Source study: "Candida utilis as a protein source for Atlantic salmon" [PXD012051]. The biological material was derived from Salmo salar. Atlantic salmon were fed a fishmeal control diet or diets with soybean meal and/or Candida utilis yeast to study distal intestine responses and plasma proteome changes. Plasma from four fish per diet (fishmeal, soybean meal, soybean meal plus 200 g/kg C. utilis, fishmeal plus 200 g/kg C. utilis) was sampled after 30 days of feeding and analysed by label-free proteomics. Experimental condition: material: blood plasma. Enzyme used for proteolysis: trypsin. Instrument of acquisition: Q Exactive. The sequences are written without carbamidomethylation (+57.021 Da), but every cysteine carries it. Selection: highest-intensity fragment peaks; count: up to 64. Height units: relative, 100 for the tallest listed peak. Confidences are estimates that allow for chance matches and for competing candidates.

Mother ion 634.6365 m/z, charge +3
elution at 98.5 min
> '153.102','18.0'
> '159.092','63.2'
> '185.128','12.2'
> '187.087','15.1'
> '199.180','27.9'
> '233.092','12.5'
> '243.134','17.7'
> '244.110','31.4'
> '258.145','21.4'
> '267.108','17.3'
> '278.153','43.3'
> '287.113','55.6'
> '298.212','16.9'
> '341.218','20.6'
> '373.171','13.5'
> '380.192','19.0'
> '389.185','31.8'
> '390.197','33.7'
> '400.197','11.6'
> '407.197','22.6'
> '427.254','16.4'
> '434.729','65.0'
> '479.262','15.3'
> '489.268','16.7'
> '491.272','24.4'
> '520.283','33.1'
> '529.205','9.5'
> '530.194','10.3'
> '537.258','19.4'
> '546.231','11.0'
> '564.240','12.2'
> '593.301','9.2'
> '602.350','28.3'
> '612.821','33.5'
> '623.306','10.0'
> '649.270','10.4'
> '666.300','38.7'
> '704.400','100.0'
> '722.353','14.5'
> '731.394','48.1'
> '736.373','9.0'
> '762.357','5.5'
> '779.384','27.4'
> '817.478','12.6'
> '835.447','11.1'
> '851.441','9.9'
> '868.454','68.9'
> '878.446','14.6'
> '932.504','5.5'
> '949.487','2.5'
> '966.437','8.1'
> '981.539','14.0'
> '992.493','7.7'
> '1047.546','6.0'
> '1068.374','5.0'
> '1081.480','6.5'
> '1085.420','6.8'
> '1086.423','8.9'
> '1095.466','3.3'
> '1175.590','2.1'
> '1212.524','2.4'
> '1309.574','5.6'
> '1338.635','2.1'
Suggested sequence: YNANTYENDIALIEMK
How sure: firm
Monoisotopic mass: 1900.8877 Da | Precursor error: -0.0 ppm | Share of listed intensity explained: 26% | Backbone bonds with an ion: 8 of 15 | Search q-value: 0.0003 | Source protein: LOW QUALITY PROTEIN: complement factor I (cfi, A0ABM3EF61) | Residues: 524-539 | Precursor neutral mass: 1900.888 Da | Order taken from the database: Y1-T5, E7-N8, A11-L12, M15-K16
Peak identities: {"278.153": "y2+", "407.197": "y3+", "520.283": "y4+", "704.400": "y6+", "817.478": "y7+", "932.504": "y8+", "1175.590": "y10+", "1338.635": "y11+", "564.240": "b5+", "1085.420": "b9+", "389.185": "y3-H2O+", "546.231": "b5-H2O+", "1068.374": "b9-NH3+", "298.212": "int IAL", "427.254": "int ALIE", "1086.423": "b9+ 13C"}